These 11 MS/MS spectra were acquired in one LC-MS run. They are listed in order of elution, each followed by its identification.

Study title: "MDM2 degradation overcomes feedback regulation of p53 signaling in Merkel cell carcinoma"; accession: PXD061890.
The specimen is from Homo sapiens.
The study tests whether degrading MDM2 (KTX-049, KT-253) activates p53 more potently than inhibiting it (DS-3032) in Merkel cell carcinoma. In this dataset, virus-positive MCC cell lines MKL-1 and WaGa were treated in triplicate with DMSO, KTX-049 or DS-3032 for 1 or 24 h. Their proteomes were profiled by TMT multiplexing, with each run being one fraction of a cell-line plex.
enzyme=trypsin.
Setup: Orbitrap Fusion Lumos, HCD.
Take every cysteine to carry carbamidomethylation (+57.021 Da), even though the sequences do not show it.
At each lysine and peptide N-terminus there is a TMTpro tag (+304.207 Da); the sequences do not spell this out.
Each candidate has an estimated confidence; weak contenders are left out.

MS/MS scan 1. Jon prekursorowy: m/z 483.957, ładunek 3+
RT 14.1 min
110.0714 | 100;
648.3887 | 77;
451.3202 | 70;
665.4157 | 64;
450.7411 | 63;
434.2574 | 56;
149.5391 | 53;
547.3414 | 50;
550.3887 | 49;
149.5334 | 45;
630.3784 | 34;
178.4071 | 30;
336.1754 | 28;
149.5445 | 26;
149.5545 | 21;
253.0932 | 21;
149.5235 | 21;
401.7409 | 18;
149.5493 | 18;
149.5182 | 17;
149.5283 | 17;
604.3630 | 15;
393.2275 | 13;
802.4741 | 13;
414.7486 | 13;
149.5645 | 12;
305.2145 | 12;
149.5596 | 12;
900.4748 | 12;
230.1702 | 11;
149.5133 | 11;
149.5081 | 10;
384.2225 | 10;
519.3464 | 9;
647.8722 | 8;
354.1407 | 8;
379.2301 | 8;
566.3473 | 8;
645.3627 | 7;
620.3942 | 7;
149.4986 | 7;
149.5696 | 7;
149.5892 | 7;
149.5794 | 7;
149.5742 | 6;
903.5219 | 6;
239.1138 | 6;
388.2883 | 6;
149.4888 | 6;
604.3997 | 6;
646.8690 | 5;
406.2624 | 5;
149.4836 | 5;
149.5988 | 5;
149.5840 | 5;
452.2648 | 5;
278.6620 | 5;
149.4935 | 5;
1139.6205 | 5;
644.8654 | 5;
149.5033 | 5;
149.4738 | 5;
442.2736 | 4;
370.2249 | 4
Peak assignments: 451.32 -> y1; 550.39 -> y2; 665.42 -> y3; 802.47 -> y4; 401.74 -> y4++; 903.52 -> y5; 452.26 -> y5++; 434.26 -> b1; 547.34 -> b2; 648.39 -> b3; 393.23 -> b4++; 900.47 -> b5; 450.74 -> b5++; 630.38 -> b3-H2O; 384.22 -> b4-H2O++; 406.26 -> a1; 519.35 -> a2; 620.39 -> a3; 239.11 -> TH internal; 253.09 -> HD internal; 354.14 -> THD internal; 110.07 -> immonium H; 305.21 -> whole tag
Likeliest peptide: EITHDVK
Estimated confidence: 0.99
Mods: only the fixed ones
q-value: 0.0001
Species: Homo sapiens

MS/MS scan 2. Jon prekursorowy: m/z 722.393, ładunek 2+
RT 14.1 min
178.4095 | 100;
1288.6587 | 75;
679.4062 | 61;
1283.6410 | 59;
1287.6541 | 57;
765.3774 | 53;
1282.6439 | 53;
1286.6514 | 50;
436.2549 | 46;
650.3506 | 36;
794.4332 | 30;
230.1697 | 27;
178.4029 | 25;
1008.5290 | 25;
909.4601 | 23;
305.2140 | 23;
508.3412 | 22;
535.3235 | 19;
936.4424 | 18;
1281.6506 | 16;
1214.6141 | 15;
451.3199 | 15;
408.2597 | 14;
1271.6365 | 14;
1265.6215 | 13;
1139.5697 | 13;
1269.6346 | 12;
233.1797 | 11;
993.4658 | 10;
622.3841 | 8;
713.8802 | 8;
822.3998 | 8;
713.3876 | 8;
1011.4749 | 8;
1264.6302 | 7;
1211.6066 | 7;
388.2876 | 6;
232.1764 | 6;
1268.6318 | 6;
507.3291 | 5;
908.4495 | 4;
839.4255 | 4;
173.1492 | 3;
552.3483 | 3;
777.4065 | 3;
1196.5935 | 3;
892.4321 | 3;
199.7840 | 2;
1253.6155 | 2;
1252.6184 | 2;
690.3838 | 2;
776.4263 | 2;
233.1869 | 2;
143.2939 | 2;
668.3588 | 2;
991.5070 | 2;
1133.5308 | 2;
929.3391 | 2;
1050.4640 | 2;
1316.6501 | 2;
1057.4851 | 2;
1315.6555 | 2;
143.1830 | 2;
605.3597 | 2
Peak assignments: 451.32 -> y1; 508.34 -> y2; 622.38 -> y3; 679.41 -> y4; 794.43 -> y5; 909.46 -> y6; 1008.53 -> y7; 436.25 -> b1; 535.32 -> b2; 650.35 -> b3; 765.38 -> b4; 822.40 -> b5; 936.44 -> b6; 993.47 -> b7; 605.36 -> y3-NH3; 776.43 -> y5-H2O; 777.41 -> y5-NH3; 892.43 -> y6-NH3; 991.51 -> y7-NH3; 408.26 -> a1; 507.33 -> a2; 908.45 -> a6; 713.39 -> precursor-H2O++; 713.88 -> precursor-NH3++; 305.21 -> whole tag
Likeliest peptide: MVDDGNGK
Estimated confidence: 0.99
Mods: only the fixed ones
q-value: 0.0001
Species: Homo sapiens

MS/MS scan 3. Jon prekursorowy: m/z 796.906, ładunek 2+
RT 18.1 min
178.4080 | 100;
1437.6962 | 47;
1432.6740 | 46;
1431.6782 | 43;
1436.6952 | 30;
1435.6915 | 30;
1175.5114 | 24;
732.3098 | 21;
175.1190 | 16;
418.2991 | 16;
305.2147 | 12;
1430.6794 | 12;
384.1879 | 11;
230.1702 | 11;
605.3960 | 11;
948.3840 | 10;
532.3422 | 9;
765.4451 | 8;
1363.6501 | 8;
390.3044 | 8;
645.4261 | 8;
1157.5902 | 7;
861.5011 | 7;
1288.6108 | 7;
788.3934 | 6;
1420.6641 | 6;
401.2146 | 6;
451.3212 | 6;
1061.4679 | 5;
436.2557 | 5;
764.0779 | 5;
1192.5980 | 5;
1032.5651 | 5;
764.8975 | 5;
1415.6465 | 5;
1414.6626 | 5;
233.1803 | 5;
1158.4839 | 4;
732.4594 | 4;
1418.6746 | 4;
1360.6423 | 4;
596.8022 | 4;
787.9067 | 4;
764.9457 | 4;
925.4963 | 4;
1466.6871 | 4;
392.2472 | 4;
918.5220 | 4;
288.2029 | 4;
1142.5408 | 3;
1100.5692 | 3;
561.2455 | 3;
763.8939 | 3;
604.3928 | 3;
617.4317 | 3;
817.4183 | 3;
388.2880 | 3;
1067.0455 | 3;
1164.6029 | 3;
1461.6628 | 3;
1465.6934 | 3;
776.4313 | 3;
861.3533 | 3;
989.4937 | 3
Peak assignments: 175.12 -> y1; 401.21 -> y3; 561.25 -> y4; 732.31 -> y6; 861.35 -> y7; 948.38 -> y8; 1061.47 -> y9; 1175.51 -> y10; 418.30 -> b1; 532.34 -> b2; 645.43 -> b3; 732.46 -> b4; 861.50 -> b5; 918.52 -> b6; 1032.57 -> b7; 1192.60 -> b8; 384.19 -> y3-NH3; 1158.48 -> y10-NH3; 390.30 -> a1; 617.43 -> a3; 1164.60 -> a8; 787.91 -> precursor-H2O++; 788.39 -> precursor-NH3++; 305.21 -> whole tag
Likeliest peptide: INISEGNCPER
Estimated confidence: 0.99
Mods: only the fixed ones
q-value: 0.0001

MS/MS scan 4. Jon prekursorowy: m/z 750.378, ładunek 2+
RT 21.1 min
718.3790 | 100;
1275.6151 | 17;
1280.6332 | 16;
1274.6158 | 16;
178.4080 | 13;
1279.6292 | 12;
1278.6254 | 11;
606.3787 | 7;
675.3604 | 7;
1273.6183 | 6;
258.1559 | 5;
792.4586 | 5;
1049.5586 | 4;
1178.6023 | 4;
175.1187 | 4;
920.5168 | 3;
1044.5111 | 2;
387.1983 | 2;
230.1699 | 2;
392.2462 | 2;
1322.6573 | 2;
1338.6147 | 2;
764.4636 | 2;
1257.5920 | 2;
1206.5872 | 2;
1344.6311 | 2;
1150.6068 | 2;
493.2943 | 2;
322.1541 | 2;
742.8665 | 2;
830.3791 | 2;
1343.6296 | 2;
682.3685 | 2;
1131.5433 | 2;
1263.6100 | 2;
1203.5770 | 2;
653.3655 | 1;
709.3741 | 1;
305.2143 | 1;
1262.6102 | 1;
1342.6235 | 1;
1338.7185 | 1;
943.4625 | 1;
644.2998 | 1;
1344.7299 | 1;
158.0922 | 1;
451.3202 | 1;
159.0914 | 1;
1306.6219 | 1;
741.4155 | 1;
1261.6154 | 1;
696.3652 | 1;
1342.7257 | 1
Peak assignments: 175.12 -> y1; 322.15 -> y2; 392.25 -> b1; 493.29 -> b2; 606.38 -> b3; 792.46 -> b4; 920.52 -> b5; 1049.56 -> b6; 1178.60 -> b7; 158.09 -> y1-NH3; 258.16 -> y2-CH4SO; 387.20 -> y3-CH4SO; 644.30 -> y5-CH4SO; 830.38 -> y6-CH4SO; 943.46 -> y7-CH4SO; 1044.51 -> y8-CH4SO; 764.46 -> a4; 1150.61 -> a7; 718.38 -> precursor-CH4SO++; 159.09 -> immonium W; 305.21 -> whole tag
Likeliest peptide: STLWQEEM(+15.99)R
Estimated confidence: 0.90
Mods: oxidation on M8
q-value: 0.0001
Species: Homo sapiens

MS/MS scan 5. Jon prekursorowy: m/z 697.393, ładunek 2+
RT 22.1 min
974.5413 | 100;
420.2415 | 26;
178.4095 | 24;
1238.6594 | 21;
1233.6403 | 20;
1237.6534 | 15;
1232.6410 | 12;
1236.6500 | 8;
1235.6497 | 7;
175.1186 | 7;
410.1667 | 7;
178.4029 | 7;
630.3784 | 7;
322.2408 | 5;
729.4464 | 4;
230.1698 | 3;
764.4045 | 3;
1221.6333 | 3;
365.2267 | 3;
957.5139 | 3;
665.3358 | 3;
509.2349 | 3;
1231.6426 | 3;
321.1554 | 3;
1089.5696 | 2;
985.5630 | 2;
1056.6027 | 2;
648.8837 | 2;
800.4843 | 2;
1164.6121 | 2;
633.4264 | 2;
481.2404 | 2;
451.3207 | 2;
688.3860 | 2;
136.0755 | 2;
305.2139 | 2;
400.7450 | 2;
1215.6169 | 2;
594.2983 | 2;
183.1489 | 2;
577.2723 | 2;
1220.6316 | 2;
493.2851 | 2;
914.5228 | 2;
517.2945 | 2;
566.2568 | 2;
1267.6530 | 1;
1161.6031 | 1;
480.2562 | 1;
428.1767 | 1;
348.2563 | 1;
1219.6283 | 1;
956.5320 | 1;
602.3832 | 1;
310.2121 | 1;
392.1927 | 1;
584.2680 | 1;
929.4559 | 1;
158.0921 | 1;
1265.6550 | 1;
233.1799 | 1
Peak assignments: 175.12 -> y1; 480.26 -> y4; 594.30 -> y5; 665.34 -> y6; 764.40 -> y7; 974.54 -> y9; 420.24 -> b1; 517.29 -> b2; 630.38 -> b3; 729.45 -> b4; 800.48 -> b5; 914.52 -> b6; 985.56 -> b7; 1056.60 -> b8; 158.09 -> y1-NH3; 321.16 -> y2-NH3; 392.19 -> y3-NH3; 577.27 -> y5-NH3; 957.51 -> y9-NH3; 602.38 -> a3; 688.39 -> precursor-H2O++; 310.21 -> PIV internal; 136.08 -> immonium Y; 305.21 -> whole tag
Likeliest peptide: DPIVANAAYR
Estimated confidence: 0.99
Mods: only the fixed ones
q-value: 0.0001
Species: Homo sapiens

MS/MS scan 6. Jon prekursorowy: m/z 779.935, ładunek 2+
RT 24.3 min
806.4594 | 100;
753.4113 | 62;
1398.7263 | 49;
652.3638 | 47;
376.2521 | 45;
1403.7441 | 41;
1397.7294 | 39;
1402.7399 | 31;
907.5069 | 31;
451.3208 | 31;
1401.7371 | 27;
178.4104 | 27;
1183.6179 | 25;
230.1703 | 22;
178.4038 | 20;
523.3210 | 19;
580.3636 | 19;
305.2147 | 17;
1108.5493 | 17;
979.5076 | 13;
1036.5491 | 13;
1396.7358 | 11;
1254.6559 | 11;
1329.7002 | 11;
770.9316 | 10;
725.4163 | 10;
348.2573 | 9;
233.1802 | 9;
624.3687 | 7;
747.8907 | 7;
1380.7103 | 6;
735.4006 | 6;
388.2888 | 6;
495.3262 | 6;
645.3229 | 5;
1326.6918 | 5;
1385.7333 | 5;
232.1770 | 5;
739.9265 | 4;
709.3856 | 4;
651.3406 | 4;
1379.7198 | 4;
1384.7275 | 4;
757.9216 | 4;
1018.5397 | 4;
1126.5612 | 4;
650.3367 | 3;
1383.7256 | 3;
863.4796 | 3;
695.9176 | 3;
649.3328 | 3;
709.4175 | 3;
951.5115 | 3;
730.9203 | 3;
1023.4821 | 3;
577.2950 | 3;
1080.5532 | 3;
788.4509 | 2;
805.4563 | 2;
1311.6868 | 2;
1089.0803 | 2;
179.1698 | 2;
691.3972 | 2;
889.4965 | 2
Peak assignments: 451.32 -> y1; 580.36 -> y2; 806.46 -> y4; 907.51 -> y5; 1036.55 -> y6; 1183.62 -> y7; 376.25 -> b1; 523.32 -> b2; 652.36 -> b3; 753.41 -> b4; 979.51 -> b6; 1108.55 -> b7; 691.40 -> y3-H2O; 788.45 -> y4-H2O; 889.50 -> y5-H2O; 1018.54 -> y6-H2O; 735.40 -> b4-H2O; 348.26 -> a1; 495.33 -> a2; 624.37 -> a3; 725.42 -> a4; 951.51 -> a6; 1080.55 -> a7; 770.93 -> precursor-H2O++; 305.21 -> whole tag
Likeliest peptide: AFETPEEK
Estimated confidence: 0.99
Mods: only the fixed ones
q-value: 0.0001
Species: Homo sapiens

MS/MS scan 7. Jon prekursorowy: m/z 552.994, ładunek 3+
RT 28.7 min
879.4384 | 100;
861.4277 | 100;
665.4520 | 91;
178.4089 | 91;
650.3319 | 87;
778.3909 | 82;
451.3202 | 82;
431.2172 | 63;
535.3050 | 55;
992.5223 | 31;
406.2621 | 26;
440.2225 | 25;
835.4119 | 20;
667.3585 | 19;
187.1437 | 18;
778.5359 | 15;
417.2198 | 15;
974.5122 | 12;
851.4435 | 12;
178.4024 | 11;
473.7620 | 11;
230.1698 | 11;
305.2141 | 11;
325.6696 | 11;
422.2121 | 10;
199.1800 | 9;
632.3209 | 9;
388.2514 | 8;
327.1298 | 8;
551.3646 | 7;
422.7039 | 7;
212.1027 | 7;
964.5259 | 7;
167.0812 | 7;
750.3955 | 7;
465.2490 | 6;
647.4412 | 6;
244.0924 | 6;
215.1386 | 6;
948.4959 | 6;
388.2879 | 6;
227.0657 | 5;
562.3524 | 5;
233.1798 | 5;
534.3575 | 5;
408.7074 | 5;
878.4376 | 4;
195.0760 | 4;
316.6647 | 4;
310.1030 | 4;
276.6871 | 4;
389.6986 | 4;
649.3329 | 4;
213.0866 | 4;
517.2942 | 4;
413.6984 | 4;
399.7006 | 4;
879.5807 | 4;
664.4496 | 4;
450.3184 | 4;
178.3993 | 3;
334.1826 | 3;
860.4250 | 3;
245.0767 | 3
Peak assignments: 451.32 -> y1; 276.69 -> y2++; 665.45 -> y3; 778.54 -> y4; 879.58 -> y5; 406.26 -> b1; 535.31 -> b2; 650.33 -> b3; 778.39 -> b4; 879.44 -> b5; 992.52 -> b6; 534.36 -> y2-H2O; 647.44 -> y3-H2O; 517.29 -> b2-H2O; 632.32 -> b3-H2O; 861.43 -> b5-H2O; 974.51 -> b6-H2O; 750.40 -> a4; 851.44 -> a5; 964.53 -> a6; 187.14 -> TL-CO internal; 215.14 -> TL internal; 227.07 -> ED-H2O internal; 244.09 -> DQ internal; 245.08 -> ED internal; 305.21 -> whole tag
Likeliest peptide: TEDQTLITK
Estimated confidence: 0.99
Mods: only the fixed ones
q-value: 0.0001
Species: Homo sapiens

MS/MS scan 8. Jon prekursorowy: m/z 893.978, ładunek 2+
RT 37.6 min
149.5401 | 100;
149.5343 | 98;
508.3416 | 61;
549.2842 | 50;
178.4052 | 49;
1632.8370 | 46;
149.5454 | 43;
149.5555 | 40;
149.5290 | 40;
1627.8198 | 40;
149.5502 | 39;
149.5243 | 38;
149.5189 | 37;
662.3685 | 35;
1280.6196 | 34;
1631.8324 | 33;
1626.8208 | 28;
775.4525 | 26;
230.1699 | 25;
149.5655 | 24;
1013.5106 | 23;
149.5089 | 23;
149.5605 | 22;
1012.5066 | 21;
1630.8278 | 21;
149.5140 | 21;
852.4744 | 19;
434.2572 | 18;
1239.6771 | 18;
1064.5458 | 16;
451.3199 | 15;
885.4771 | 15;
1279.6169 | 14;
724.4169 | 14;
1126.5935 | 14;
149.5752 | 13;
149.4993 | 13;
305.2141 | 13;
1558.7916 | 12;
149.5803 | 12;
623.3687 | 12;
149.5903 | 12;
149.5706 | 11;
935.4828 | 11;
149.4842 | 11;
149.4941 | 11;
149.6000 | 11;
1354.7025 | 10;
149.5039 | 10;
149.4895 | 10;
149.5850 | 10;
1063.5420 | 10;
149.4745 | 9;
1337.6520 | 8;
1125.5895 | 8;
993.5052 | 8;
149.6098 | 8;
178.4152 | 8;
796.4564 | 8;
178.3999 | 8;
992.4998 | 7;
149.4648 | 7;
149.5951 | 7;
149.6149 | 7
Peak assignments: 451.32 -> y1; 508.34 -> y2; 623.37 -> y3; 724.42 -> y4; 852.47 -> y6; 1012.51 -> y7; 1125.59 -> y8; 434.26 -> b1; 549.28 -> b2; 662.37 -> b3; 775.45 -> b4; 935.48 -> b5; 992.50 -> b6; 1063.54 -> b7; 1279.62 -> b9; 305.21 -> whole tag; 993.51 -> b6 isotope; 1013.51 -> y7 isotope
Likeliest peptide: EDLLCGATDGK
Estimated confidence: 0.99
Mods: only the fixed ones
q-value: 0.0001
Species: Homo sapiens

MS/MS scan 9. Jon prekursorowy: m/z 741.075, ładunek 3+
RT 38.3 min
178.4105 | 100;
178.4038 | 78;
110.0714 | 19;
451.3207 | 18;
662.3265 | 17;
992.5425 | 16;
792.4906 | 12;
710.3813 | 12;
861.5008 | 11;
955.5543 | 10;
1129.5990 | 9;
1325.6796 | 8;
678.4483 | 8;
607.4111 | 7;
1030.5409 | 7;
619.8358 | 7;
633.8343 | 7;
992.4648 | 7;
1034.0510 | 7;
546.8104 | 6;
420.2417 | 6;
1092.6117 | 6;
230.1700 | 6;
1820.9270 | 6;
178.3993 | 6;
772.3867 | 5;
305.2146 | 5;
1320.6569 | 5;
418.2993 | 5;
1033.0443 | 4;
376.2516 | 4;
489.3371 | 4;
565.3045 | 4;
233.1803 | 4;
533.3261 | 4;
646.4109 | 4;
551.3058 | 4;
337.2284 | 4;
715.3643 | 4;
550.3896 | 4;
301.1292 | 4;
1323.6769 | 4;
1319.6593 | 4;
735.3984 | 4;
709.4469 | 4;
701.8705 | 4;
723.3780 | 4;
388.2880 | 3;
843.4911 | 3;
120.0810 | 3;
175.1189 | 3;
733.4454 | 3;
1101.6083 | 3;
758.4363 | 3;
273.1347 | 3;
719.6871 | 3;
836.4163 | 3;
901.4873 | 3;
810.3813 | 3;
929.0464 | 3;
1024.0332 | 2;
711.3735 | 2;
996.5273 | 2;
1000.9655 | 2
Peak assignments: 451.32 -> y1; 550.39 -> y2; 607.41 -> y3; 678.45 -> y4; 792.49 -> y5; 955.55 -> y6; 1092.61 -> y7; 546.81 -> y7++; 901.49 -> y13++; 420.24 -> b1; 533.33 -> b2; 646.41 -> b3; 733.45 -> b4; 861.50 -> b5; 992.54 -> b6; 1129.60 -> b7; 565.30 -> b7++; 633.83 -> b8++; 715.36 -> b9++; 772.39 -> b10++; 836.42 -> b12++; 843.49 -> b5-H2O; 1101.61 -> a7; 735.40 -> precursor-NH3+++; 110.07 -> immonium H; 305.21 -> whole tag
Likeliest peptide: DLLSQMHHYNAGVK
Estimated confidence: 0.99
Mods: only the fixed ones
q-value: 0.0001
Species: Homo sapiens

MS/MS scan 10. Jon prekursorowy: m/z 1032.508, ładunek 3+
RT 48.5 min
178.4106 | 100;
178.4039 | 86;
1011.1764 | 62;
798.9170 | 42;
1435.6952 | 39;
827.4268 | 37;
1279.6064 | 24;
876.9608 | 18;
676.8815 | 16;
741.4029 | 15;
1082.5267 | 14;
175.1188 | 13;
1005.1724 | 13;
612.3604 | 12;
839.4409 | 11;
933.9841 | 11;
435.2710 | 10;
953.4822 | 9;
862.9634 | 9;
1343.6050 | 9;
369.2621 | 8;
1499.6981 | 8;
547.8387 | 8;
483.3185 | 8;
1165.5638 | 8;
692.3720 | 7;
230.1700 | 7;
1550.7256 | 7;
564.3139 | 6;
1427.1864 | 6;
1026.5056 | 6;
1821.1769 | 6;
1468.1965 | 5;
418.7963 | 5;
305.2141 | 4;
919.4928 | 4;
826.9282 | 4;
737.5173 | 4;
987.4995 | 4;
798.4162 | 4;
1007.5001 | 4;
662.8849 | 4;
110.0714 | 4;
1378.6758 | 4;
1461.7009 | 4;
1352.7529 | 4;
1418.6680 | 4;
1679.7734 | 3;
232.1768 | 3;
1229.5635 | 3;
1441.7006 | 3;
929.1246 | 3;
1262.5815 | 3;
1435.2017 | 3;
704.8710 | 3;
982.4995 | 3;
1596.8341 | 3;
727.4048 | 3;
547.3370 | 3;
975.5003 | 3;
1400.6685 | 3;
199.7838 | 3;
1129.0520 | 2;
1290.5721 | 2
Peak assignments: 175.12 -> y1; 435.27 -> y3; 564.31 -> y4; 692.37 -> y5; 839.44 -> y6; 953.48 -> y7; 1082.53 -> y8; 1229.56 -> y9; 1343.61 -> y10; 1499.70 -> y12; 737.52 -> b1; 369.26 -> b1++; 418.80 -> b2++; 483.32 -> b3++; 547.84 -> b4++; 612.36 -> b5++; 1352.75 -> b6; 676.88 -> b6++; 741.40 -> b7++; 1596.83 -> b8; 798.92 -> b8++; 827.43 -> b9++; 876.96 -> b10++; 933.98 -> b11++; 1007.50 -> b12++; 1129.05 -> b14++; 1165.56 -> y9-CH4SO; 1279.61 -> y10-CH4SO; 1378.68 -> y11-CH4SO; 1435.70 -> y12-CH4SO; 1550.73 -> y13-CH4SO; 1679.77 -> y14-CH4SO; 1011.18 -> precursor-CH4SO+++; 1026.51 -> precursor-H2O+++; 305.21 -> whole tag
Likeliest peptide: KVEEEEEDGVNM(+15.99)ENFQEFIR
Estimated confidence: 0.99
Mods: oxidation on M12
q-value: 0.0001
Species: Homo sapiens

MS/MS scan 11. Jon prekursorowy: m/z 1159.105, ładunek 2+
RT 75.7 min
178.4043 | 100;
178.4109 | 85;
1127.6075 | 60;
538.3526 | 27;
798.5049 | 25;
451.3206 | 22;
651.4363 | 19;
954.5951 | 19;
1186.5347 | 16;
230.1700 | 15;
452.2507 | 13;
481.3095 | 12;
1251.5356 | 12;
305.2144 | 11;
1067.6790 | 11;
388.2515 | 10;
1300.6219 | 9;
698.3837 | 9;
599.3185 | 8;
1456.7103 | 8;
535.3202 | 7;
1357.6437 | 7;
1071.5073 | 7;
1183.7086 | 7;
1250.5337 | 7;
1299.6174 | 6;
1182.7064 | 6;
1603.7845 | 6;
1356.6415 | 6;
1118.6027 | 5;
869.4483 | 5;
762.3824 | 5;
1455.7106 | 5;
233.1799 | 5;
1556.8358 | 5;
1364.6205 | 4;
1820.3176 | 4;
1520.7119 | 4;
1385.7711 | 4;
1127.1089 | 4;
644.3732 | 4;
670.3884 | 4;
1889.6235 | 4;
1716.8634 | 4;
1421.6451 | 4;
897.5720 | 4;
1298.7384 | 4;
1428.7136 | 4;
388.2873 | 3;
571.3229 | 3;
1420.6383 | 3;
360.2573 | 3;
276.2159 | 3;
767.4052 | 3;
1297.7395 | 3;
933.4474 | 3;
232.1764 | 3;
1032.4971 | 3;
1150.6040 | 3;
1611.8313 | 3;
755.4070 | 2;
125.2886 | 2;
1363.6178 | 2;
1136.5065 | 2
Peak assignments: 451.32 -> y1; 538.35 -> y2; 651.44 -> y3; 798.50 -> y4; 897.57 -> y5; 954.60 -> y6; 1067.68 -> y7; 1182.71 -> y8; 1297.74 -> y9; 452.25 -> b1; 599.32 -> b2; 762.38 -> b3; 933.45 -> b5; 1250.53 -> b8; 1363.62 -> b9; 1420.64 -> b10; 535.32 -> b2-CH4SO; 698.38 -> b3-CH4SO; 755.41 -> b4-CH4SO; 869.45 -> b5-CH4SO; 1071.51 -> b7-CH4SO; 1186.53 -> b8-CH4SO; 1299.62 -> b9-CH4SO; 1356.64 -> b10-CH4SO; 1455.71 -> b11-CH4SO; 571.32 -> a2; 1127.11 -> precursor-CH4SO++; 305.21 -> whole tag; 1183.71 -> y8 isotope; 1298.74 -> y9 isotope; 1300.62 -> b9-CH4SO isotope; 1357.64 -> b10-CH4SO isotope; 1421.65 -> b10 isotope; 1456.71 -> b11-CH4SO isotope
Likeliest peptide: M(+15.99)FYGNSDDIGVFLSK
Estimated confidence: 0.99
Mods: oxidation on M1
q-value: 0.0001
Species: Homo sapiens